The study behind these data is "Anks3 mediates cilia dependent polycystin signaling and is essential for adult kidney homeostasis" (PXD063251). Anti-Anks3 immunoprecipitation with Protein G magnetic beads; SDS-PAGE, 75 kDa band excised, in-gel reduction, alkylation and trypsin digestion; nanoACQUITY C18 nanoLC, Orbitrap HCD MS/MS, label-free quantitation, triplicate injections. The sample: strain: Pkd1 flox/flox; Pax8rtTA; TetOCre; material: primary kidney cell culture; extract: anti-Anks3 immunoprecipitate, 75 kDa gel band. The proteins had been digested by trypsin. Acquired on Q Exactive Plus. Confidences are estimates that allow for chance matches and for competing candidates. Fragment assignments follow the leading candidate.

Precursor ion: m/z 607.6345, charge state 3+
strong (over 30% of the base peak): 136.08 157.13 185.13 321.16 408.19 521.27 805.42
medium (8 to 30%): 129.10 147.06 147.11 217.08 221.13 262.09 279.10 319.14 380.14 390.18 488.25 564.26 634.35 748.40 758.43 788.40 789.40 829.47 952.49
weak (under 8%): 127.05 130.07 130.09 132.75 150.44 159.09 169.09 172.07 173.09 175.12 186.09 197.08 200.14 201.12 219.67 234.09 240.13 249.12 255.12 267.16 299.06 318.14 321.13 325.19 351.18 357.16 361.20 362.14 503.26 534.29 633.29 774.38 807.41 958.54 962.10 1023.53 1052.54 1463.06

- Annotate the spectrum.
  521.27: y4; 408.19: y3; 157.13: a2; 136.08: immonium Y; 805.42: y7; 321.16: y2; 185.13: b2; 952.49: y8; 634.35: y5; 262.09: int(SC[+71.0371]); 147.11: y1; 748.40: y6; 279.10: int(YD); 380.14: int(YDT); 129.10: y1-18; 217.08: int(DT); 221.13: int(TF-28); 488.25: int(ILSC[+71.0371]); 319.14: int(FGN); 788.40: y7-17; 390.18: y3-18; 362.14: int(YDT-18); 234.09: int(SC[+71.0371]-28); 130.09: y1-17; 503.26: y4-18; 1023.53: y9; 249.12: int(TF); 201.12: int(LS); 172.07: int(GN)

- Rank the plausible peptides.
    ALYDTFSAFGNILSC[+71.0371]K (90%)

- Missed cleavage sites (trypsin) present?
  No site was missed.

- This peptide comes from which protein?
  Polyadenylate-binding protein 1 (Pabpc1, P29341), residues 114 to 129; the same sequence is also encoded elsewhere (other genes: 3).